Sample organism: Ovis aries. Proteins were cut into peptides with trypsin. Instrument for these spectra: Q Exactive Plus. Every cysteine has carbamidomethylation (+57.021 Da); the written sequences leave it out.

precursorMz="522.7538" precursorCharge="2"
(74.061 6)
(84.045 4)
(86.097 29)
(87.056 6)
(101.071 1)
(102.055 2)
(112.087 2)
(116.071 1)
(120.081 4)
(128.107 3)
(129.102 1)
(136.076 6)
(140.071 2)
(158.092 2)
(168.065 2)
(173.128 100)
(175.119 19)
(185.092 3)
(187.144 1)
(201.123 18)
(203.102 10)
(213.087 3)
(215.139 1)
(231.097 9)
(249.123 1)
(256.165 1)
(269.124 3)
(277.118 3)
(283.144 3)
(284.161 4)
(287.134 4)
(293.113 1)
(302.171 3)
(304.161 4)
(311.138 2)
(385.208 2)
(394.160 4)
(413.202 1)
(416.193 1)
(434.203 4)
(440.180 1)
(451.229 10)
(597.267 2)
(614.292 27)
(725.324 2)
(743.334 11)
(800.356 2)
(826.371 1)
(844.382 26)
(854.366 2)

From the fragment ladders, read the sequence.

For precursor m/z 522.7538 and charge 2+: neutral mass 1043.493 Da.

y ions in order from the C-terminus, measured from water plus a proton (19.018):
y1 175.119: +156.101 = R
y2 304.161: +129.042 = E
y3 451.229: +147.068 = F
y4 614.292: +163.063 = Y
y5 743.334: +129.042 = E
y6 844.382: +101.048 = T
Between the last y ion and the whole peptide (MH+): 200.12 = a gap that could be L/I + S, or T + V

The b series goes from the N-terminus, and its starting value is a proton (1.007):
b2 201.123: +200.116 = a gap that could be L/I + S, or T + V
b3 302.171: +101.048 = T

The steps fix (200.116 Da)TEYFER, where a mass stands for residues that they leave open.

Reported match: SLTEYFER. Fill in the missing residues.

Gap 200.116 -> SL (200.116)
Total: 1043.492 Da calculated, 1043.493 Da from the precursor.

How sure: 99%
Explained peaks:
  74.061 imm. T
  84.045 imm. E-H2O
  86.097 imm. L/I
  102.055 imm. E
  112.087 imm. R-NH3
  120.081 imm. F
  136.076 imm. Y
  158.092 y1-NH3
  173.128 a2
  175.119 y1
  187.144 int. LT-CO
  201.123 b2
  203.102 int. TE-CO
  213.087 int. TE-H2O
  215.139 int. LT
  231.097 int. TE
  249.123 int. FE-CO
  277.118 int. FE
  283.144 int. YF-CO
  284.161 b3-H2O
  287.134 y2-NH3
  293.113 int. EY
  302.171 b3
  304.161 y2
  311.138 int. YF
  394.160 int. TEY
  413.202 b4-H2O
  434.203 y3-NH3
  440.180 int. EYF
  451.229 y3
  597.267 y4-NH3
  614.292 y4
  725.324 y5-H2O
  743.334 y5
  826.371 y6-H2O
  844.382 y6